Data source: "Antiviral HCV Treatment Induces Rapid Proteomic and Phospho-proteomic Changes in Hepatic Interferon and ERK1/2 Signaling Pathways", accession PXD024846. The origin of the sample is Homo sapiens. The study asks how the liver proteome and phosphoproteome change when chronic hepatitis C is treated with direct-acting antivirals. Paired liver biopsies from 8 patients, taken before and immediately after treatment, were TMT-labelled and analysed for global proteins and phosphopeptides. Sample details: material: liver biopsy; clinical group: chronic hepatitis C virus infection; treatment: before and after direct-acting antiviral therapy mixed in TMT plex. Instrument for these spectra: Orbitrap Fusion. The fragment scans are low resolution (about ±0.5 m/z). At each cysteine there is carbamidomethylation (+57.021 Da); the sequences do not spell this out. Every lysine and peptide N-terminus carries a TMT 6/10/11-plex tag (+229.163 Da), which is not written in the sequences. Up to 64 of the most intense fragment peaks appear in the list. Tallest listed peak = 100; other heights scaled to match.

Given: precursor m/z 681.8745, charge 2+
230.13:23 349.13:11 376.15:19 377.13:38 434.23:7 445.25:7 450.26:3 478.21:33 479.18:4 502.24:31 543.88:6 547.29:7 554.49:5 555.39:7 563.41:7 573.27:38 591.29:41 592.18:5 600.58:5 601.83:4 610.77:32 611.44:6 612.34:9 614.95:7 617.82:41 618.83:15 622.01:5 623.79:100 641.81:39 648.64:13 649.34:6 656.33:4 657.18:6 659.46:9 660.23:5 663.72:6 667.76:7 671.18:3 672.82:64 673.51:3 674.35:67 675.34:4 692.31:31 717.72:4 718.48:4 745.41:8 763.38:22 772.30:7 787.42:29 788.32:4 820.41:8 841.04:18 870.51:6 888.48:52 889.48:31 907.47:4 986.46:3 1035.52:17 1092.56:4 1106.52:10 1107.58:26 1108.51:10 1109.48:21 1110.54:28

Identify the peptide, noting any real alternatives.
1) FTITAGS[Phospho]K | 0.99

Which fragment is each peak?
a1: 349.13
y1: 376.15
b1: 377.13
y2-98: 445.25
a2: 450.26
b2: 478.21
b2 isotope: 479.18
y3-98: 502.24
a3: 563.41
y4-98 or b3-18: 573.27
b3: 591.29
b3 isotope: 592.18
y4: 671.18
precursor-18^2: 672.82
y5-98: 674.35
b4: 692.31
b5-18: 745.41
b5: 763.38
y5: 772.30
y6-98: 787.42
y6-98 isotope: 788.32
b6: 820.41
y7-98: 888.48
y7-98 isotope: 889.48
y7: 986.46

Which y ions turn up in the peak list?
y1, y4, y5 and y7.

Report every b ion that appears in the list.
b1, b2, b3, b4, b5 and b6.